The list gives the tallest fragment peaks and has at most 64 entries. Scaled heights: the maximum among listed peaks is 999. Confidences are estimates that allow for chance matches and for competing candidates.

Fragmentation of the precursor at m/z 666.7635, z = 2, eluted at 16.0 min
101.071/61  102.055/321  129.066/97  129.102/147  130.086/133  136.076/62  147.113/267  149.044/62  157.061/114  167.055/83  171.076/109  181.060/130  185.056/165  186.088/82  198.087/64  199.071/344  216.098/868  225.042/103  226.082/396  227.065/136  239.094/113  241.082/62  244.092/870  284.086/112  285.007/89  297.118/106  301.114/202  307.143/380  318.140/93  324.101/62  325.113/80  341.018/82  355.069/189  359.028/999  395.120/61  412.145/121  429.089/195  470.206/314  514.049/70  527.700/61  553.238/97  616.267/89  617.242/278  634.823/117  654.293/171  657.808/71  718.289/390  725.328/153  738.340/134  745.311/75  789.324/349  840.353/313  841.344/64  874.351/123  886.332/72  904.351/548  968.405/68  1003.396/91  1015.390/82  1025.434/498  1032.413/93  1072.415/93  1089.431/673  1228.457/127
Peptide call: NEGQDATM(ox)YC(cam)K 0.99
PTMs: oxidation on M8 and carbamidomethylation on C10
Molecular formula: C52H81N15O22S2
Theoretical neutral mass: 1331.5122 Da
Error: +0.2 ppm
Explained intensity: 64%
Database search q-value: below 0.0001
Protein: Neuroplastin (NPTN, Q9Y639)
Residues the ladder does not order: N1-E2
Explained peaks: 244.09 [b2], 216.10 [a2], 1089.43 [y9], 904.35 [y7], 1025.43 [y9-CH4SO], 226.08 [b2-H2O], 718.29 [y5], 307.14 [y2], 789.32 [y6], 102.06 [E immonium], 470.21 [y3], 840.35 [y7-CH4SO], 617.24 [y4], 147.11 [y1], 301.11 [b3], 654.29 [y5-CH4SO], 725.33 [y6-CH4SO], 129.10 [y1-H2O], 227.07 [b2-NH3], 130.09 [y1-NH3], 412.15 [b4-NH3], 284.09 [b3-NH3], 1072.42 [y9-NH3], 1032.41 [y8], 186.09 [int. GQ], 1015.39 [y8-NH3], 136.08 [Y immonium], 324.10 [int. YC(cam)], 101.07 [Q immonium]
Probably mixed in: SQREDEEEEEGENYQK, charge 3, m/z 666.94; its peaks: 616.27 [b5], 738.34 [y6], 745.31 [b6], 874.35 [b7], 1003.40 [b8]

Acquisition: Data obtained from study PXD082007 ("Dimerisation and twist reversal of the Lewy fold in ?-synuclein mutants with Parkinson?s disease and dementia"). The biological source of the sample is Homo sapiens. Sample details: material: brain; extract: sarkosyl-insoluble fraction; clinical group: Parkinson's disease; method: label-free LC-MS/MS, Q Exactive Plus. The digestion used trypsin. For these spectra the fragmentation method was HCD.